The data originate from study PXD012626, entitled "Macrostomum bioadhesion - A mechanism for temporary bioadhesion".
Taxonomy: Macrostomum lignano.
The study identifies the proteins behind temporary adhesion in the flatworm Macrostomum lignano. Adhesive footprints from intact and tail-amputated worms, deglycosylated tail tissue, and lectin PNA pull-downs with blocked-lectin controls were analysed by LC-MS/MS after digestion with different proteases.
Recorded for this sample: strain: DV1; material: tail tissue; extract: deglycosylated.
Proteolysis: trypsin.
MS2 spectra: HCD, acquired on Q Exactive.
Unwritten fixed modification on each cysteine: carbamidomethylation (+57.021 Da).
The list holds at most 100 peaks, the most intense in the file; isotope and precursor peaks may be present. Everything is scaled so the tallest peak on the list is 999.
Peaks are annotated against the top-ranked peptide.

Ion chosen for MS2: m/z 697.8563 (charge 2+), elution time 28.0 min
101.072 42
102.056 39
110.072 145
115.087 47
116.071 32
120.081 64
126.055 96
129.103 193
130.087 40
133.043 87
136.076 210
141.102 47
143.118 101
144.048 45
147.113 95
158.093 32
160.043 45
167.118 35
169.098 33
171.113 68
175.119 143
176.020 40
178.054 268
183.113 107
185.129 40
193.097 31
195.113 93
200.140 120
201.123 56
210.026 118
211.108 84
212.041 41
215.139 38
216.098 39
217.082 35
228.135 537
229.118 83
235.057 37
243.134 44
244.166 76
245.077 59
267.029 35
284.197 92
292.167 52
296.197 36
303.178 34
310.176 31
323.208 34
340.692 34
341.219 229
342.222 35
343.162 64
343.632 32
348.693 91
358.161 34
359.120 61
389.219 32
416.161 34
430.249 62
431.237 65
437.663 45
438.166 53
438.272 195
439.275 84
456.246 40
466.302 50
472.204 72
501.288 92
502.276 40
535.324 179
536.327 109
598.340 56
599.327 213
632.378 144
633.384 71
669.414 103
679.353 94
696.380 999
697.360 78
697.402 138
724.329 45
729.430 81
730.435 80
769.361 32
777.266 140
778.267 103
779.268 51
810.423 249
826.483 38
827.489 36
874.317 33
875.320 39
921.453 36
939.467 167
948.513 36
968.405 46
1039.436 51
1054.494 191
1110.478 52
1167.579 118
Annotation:
| m/z | ion |
|---|---|
| 175.12 | y1 +R |
| 303.18 | y2 +Q |
| 431.24 | y4 +GA |
| 502.28 | y5 +A |
| 599.33 | y6 +P |
| 348.69 | y7^2+ +P |
| 810.42 | y8 +N |
| 939.47 | y9 +E |
| 1054.49 | y10 +D |
| 1167.58 | y11 +L |
| 228.14 | b2 +IN |
| 341.22 | b3 +L |
| 456.25 | b4 +D |
| 158.09 | y1-17 |
| 679.35 | y7-17 |
| 921.45 | y9-18 |
| 211.11 | b2-17 |
| 323.21 | b3-18 |
| 200.14 | a2 |
| 343.16 | int NLD |
| 358.16 | int LDE |
| 359.12 | int DEN |
| 472.20 | int NLDE |
| 101.07 | Imm-Q |
| 102.06 | Imm-E |
| 342.22 | b3 13C |
Proposed peptide: INLDENPPAGAQR
How sure: confident, 99%
Formula: C58H95N19O21
Monoisotopic mass: 1393.6950 Da
Precursor error: +2.2 ppm
Bond coverage: 10 of 12
Neutral mass: 1393.698 Da
Likely co-fragmented peptide: GILAADESTGTCAK, charge 2, m/z 697.34; its peaks: y1 147.11, b2 171.11, b3 284.20, y7 724.33, y9 968.41, y10 1039.44, y11 1110.48